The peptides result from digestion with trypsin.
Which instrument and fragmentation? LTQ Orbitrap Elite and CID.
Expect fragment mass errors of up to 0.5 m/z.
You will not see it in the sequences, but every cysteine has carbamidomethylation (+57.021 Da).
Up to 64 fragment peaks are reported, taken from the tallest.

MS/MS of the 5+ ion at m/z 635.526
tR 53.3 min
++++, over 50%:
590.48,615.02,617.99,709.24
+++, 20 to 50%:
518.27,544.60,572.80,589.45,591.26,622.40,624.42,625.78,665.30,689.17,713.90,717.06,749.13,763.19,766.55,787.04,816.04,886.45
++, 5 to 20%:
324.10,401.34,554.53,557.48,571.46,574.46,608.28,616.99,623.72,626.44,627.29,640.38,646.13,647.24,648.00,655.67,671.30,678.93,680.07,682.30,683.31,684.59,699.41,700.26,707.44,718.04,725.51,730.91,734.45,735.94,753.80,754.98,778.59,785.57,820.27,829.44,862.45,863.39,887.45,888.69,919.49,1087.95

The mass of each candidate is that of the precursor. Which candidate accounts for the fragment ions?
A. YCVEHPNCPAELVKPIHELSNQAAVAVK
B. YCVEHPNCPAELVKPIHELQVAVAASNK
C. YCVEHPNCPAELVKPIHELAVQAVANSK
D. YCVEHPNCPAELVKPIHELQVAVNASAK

C, which is YCVEHPNCPAELVKPIHELAVQAVANSK.

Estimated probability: 98%
Explained peaks: {"324.10": "b2", "518.27": "y5", "615.02": "b10^2", "671.30": "b5-H2O", "689.17": "b5", "700.26": "y7-NH3", "735.94": "b12^2", "886.45": "b23^3"}